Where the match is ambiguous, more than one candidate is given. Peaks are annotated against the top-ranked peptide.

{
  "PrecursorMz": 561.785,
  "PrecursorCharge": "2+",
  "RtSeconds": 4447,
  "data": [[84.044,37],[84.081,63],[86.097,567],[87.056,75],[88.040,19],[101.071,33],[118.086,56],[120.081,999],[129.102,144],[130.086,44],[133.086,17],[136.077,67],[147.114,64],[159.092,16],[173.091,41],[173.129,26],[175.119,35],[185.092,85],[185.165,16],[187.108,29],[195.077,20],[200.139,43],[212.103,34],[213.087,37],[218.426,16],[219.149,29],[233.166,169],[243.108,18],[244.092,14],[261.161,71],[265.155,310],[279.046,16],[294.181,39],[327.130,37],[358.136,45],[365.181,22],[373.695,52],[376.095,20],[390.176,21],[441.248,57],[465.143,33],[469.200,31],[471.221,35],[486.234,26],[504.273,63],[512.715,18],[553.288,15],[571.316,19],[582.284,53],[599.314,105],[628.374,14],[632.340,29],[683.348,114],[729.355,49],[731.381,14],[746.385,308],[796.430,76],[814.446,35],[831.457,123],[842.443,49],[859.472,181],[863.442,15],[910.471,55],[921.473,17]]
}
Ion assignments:
y1 +K	147.114
y2 +F	294.181
y3 +F	441.248
y5 +NQ	683.348
y6 +I	796.430
y7 +N	910.471
y8^2 +P	504.273
b2 +DP	213.087
b3 +N	327.130
y1-H2O	129.102
y1-NH3	130.086
b2-H2O	195.077
a1	88.040
a2	185.092
int. PN	212.103
int. NQ	243.108
int. NQF	390.176
imm. Q-NH3	84.044
imm. K-NH3	84.081
imm. L/I	86.097
imm. N	87.056
imm. Q	101.071
imm. F	120.081
Plausible peptides:
#1 DPNINQFFK (firm)
Mods: none; Monoisotopic mass: 1121.5506 Da; Explained intensity: 54%; Bond coverage: 7 of 8; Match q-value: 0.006; Protein: NADH-ubiquinone oxidoreductase chain 5 (MT-ND5, P03915); Organism: Homo sapiens; Stretches of unproven order: N5-Q6

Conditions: The analysed material came from Homo sapiens. Experimental condition: extract: MHC class I immunoprecipitated peptides. There was no protease digestion in this experiment. For these measurements the instrument was orbitrap.